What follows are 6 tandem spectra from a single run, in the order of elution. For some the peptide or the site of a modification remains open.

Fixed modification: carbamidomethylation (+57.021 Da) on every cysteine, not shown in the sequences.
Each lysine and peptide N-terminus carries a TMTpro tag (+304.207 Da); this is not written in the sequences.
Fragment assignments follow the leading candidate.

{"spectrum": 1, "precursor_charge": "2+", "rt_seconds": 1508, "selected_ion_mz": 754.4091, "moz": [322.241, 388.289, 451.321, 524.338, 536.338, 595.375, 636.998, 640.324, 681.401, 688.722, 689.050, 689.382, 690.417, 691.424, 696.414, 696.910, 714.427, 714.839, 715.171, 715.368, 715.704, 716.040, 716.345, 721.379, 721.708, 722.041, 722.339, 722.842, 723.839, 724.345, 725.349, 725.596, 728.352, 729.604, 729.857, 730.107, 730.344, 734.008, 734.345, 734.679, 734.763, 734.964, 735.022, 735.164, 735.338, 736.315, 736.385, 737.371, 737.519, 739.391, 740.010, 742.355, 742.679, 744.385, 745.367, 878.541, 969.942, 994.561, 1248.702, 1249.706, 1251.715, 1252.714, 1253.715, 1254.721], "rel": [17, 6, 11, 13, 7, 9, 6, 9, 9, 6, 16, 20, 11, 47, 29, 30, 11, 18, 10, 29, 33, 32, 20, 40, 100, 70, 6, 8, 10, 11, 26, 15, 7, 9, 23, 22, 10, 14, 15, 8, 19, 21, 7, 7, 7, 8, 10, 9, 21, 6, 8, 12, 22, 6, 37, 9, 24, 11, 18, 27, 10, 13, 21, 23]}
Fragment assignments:
- 451.321: y1
- 878.541: y5
Proposed sequence: SAS(ph)ERAAK - moderate; S(ph)ASERAAK - very weak

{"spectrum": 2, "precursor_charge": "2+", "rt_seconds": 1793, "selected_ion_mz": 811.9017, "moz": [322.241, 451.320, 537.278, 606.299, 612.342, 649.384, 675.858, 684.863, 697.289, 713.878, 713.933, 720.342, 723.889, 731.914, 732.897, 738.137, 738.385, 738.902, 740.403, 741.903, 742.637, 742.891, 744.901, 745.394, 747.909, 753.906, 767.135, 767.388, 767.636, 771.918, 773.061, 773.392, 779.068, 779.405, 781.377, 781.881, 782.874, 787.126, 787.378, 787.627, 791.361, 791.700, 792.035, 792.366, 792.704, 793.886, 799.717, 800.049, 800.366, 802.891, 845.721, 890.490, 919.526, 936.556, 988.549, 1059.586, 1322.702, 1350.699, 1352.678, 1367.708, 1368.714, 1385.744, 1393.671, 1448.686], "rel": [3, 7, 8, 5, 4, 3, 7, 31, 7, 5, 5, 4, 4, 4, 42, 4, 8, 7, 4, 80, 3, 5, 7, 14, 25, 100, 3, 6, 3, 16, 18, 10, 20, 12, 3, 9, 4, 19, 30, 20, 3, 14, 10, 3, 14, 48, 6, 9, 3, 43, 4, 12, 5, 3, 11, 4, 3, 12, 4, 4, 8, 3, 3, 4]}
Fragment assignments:
- 537.278: y5
- 606.299: y6-H3PO4
- 649.384: b4
- 675.858: b11-H3PO4++
- 720.342: y7-H3PO4
- 802.891: precursor-H2O++
- 919.526: b6
- 988.549: b7-H3PO4
- 1059.586: b8-H3PO4
- 1350.699: b11-H3PO4
- 1448.686: b11
Proposed sequence: SSGLRNS(ph)AAGYR - strong

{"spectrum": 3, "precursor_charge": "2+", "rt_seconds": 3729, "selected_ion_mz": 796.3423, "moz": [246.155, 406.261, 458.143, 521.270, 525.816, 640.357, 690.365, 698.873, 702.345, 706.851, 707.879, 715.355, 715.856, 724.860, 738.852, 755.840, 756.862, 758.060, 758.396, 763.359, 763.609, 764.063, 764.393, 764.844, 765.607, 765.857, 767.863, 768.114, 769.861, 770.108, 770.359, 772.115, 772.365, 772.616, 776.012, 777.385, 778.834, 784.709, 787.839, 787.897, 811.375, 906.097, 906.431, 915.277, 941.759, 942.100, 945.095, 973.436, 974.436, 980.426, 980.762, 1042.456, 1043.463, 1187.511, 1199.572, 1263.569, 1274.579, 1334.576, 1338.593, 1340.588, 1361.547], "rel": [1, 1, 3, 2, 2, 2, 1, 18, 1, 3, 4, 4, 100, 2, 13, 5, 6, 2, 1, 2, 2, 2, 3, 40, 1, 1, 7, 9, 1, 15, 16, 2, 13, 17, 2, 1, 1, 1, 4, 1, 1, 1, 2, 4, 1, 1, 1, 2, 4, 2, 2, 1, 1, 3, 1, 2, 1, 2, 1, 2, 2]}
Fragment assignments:
- 521.270: b2-H3PO4
- 787.839: precursor-NH3++
- 973.436: y9
- 1042.456: y10-H3PO4
Proposed sequence: M(ox)S(ph)YSGFSAEGR - very weak; M(ox)SYS(ph)GFSAEGR - very weak; M(ox)SYSGFS(ph)AEGR - very weak

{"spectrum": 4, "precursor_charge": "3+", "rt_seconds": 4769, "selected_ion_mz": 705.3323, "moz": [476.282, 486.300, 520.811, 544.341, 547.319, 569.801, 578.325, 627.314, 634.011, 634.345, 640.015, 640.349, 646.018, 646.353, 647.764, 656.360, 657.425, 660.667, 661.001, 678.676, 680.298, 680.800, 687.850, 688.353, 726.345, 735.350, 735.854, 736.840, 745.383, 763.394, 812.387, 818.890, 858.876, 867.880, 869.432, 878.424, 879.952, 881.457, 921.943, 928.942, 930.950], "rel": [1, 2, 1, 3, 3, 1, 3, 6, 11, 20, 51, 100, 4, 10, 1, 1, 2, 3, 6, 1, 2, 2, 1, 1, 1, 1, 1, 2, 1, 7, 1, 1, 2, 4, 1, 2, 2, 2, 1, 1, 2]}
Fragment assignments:
- 476.282: y4
- 486.300: b7-H3PO4++
- 544.341: b3-H3PO4
- 547.319: y5
- 569.801: b8-H3PO4++
- 627.314: b9-H3PO4++
- 657.425: b4-H3PO4
- 680.298: y12++
- 680.800: y12++ isotope
- 687.850: y13-H3PO4++
- 688.353: y13-H3PO4++ isotope
- 735.350: b11-H3PO4++
- 735.854: b11-H3PO4++ isotope
- 736.840: y13++
- 745.383: y7-H2O
- 763.394: y7
- 878.424: y8
Proposed sequence: LGS(ph)LSARS(ph)DSEATISR - moderate; LGS(ph)LS(ph)ARSDSEATISR - very weak

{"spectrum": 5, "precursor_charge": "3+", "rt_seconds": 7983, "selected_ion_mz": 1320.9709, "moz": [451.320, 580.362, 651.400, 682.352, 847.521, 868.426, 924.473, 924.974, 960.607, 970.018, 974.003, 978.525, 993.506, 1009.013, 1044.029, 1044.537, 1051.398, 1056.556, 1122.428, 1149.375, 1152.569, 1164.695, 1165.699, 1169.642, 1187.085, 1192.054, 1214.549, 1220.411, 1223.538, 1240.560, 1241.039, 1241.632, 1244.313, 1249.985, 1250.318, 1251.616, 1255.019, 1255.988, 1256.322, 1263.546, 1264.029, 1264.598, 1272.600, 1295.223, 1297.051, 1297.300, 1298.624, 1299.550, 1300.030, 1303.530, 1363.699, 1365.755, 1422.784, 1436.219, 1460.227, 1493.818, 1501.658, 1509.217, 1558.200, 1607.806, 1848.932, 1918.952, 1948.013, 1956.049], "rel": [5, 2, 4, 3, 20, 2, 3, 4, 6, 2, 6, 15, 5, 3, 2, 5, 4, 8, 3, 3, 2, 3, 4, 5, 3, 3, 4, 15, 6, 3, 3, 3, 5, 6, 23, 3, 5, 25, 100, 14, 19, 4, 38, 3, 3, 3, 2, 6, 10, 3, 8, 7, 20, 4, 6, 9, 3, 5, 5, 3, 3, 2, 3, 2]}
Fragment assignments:
- 451.320: y1
- 580.362: y2
- 651.400: y3
- 682.352: b9++
- 847.521: y5
- 924.473: b13++
- 924.974: b13++ isotope
- 960.607: y6
- 974.003: b14++
- 993.506: b6
- 1044.029: b16-H3PO4++
- 1044.537: b16-H3PO4++ isotope
- 1164.695: y8
- 1165.699: y8 isotope
- 1192.054: b18-H3PO4++
- 1241.039: b18++
- 1363.699: b9
Proposed sequence: TTEELDRVDQNELVS(ph)AS(ph)ESQTGFLPVAEK - moderate; TTEELDRVDQNELVSAS(ph)ES(ph)QTGFLPVAEK - very weak

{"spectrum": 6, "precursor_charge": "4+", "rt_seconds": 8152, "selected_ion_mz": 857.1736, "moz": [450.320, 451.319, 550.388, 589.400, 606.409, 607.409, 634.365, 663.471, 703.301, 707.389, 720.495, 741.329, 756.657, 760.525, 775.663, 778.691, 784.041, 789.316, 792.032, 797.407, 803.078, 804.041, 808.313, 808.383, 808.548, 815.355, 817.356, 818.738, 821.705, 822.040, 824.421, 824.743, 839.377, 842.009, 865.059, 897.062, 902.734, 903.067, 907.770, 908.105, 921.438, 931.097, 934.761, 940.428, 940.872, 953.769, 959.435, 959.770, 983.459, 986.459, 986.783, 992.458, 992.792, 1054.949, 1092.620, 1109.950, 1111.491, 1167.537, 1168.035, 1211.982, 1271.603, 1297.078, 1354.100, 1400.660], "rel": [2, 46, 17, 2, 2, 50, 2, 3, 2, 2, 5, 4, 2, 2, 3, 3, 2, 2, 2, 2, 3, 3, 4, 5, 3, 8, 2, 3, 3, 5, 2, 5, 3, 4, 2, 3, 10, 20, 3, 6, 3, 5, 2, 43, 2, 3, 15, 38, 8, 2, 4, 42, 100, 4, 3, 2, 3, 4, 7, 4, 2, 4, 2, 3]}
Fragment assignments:
- 451.319: y1
- 550.388: y2
- 589.400: y3-H2O
- 607.409: y3
- 703.301: b14+++
- 720.495: y4
- 778.691: b16+++
- 821.705: b17+++
- 822.040: b17+++ isotope
- 902.734: b19+++
- 903.067: b19+++ isotope
- 940.428: b20+++
- 959.435: b21+++
- 959.770: b21+++ isotope
- 992.458: b22+++
- 992.792: b22+++ isotope
- 1092.620: y7
- 1167.537: b16++
- 1168.035: b16++ isotope
Proposed sequence: RPS(ph)FDDRLEDDDFDLIEENLGVK - strong

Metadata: Organism: Mus musculus. Proteolysis was carried out with trypsin. Instrument used: Orbitrap Eclipse. Fragmentation used: CID.